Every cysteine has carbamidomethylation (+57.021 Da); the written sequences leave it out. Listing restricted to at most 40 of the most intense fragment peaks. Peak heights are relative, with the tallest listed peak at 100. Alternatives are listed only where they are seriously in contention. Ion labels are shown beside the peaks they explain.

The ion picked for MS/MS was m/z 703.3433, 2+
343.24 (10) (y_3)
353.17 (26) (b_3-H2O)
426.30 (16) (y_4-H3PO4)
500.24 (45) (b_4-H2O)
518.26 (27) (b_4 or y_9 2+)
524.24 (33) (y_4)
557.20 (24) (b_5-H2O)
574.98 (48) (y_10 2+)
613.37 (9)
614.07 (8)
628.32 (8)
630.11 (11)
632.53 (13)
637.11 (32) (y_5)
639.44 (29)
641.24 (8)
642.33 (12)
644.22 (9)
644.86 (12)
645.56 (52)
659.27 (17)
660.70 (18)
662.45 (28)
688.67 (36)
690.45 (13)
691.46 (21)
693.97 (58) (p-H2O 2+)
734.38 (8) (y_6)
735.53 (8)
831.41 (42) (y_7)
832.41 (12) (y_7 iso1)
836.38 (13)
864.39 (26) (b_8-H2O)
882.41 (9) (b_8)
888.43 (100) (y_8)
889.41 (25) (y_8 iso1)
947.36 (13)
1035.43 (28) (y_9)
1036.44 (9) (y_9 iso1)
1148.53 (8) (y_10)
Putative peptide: EQIM(ox)GPPIT(ph)PVK
How sure: 0.99
Modified residues: oxidation on M4 and phosphorylation on T9 | Molecular formula: C59H101N14O21PS | Calculated mass: 1404.6724 Da | Precursor mass error: -0.3 ppm | Intensity explained: 63% | Cleavages seen: 8 of 11 | Protein's organism: Mus musculus | Observed mass: 1404.672 Da

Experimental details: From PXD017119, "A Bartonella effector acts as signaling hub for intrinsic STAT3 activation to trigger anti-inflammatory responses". Sampled organism(s): Mus musculus. Sample details: strain: JAWS II; extract: TiO2 phosphopeptide enrichment. Measurements were performed with LTQ Orbitrap Elite as the instrument. The fragment scans are low resolution (about ±0.5 m/z).